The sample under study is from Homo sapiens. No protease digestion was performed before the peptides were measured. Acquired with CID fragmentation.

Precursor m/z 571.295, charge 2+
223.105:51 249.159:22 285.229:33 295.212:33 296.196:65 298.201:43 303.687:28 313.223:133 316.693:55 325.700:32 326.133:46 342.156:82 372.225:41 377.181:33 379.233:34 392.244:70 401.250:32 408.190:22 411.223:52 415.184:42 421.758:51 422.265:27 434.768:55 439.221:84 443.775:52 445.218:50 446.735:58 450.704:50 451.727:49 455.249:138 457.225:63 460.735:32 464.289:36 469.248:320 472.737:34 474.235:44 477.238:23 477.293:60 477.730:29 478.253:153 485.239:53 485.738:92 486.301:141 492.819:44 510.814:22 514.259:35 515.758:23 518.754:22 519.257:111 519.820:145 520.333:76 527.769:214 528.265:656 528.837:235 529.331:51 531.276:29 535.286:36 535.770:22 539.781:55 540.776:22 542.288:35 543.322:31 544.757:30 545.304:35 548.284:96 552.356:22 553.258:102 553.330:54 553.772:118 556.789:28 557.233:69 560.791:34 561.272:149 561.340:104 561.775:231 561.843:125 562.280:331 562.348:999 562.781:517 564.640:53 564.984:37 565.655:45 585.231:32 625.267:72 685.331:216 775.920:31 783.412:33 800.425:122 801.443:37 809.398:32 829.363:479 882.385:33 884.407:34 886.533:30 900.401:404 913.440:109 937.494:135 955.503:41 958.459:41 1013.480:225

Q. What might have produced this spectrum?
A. KLAPFNEHW
Estimated confidence: 0.99
Other possibilities: none in contention

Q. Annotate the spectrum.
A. 562.781 p-NH3²⁺, 829.363 y6, 900.401 y7, 469.248 b8²⁺, 1013.480 y8, 937.494 b8, 313.223 b3, 800.425 b7, 342.156 y2, 296.196 b3-NH3, 450.704 y7²⁺, 415.184 y6²⁺, 783.412 b7-NH3, 295.212 b3-H2O, 285.229 a3, 882.385 y7-H2O, 460.735 b8-NH3²⁺

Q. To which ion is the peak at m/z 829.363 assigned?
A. The annotation at m/z 829.363 is y6, which stands for the last 6 residues (PFNEHW), charge 1+.

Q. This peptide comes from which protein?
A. Carbohydrate sulfotransferase 12 (CHST12, Q9NRB3), residues 314 to 322.